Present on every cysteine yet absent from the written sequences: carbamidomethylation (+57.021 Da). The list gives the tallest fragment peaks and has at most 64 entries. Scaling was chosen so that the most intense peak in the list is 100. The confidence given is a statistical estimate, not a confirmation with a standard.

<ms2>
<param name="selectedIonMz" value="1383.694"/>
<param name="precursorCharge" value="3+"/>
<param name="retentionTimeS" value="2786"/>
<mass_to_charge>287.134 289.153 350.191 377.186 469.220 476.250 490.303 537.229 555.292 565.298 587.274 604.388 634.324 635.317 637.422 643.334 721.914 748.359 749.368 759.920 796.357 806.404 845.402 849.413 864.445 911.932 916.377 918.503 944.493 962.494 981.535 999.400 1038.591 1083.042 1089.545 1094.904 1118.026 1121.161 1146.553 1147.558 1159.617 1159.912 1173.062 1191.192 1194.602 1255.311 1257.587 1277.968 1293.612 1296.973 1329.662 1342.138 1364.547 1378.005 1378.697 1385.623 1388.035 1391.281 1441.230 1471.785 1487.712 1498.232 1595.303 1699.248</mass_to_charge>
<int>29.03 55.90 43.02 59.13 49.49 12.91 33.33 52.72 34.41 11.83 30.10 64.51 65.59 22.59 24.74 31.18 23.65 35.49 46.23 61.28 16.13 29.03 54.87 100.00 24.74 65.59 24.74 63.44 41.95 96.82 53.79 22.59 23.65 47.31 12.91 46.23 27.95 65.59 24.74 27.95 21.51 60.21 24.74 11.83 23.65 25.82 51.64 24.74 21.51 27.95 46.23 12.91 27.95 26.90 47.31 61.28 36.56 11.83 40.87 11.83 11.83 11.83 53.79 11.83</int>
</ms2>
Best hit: YVGGVSANTLPVPMMNIINGGSHSDAPIAFQEFMIFPVK
Conf.: 90%
Share of listed intensity explained: 26%
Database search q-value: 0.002
From protein: Enolase (eno, A0A1G5J9T9)
Neutral mass: 4148.060 Da
Order not shown by the fragments: Y1-G4, S6-A7, P11-I18, G20-A29, F30-I35, F36-K39
Assigned peaks: y4+ at 490.303 | y10++ at 643.334 | y20++ at 1089.545 | y21++ at 1146.553 | b4+ at 377.186 | b5+ at 476.250 | b7+ at 634.324 | b8+ at 748.359 | b9+ at 849.413 | b10+ at 962.494 | y22-NH3++ at 1194.602 | y27-NH3++ at 1487.712 | b10-H2O+ at 944.493 | precursor-NH3+++ at 1378.005 | internal ANT at 287.134

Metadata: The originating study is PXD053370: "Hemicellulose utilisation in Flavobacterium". Biological source: Flavobacterium sp. F52. Sample conditions: material: whole cells; medium: minimal A medium with glucose. Proteolytic enzyme: trypsin. Acquisition instrument: Orbitrap Fusion.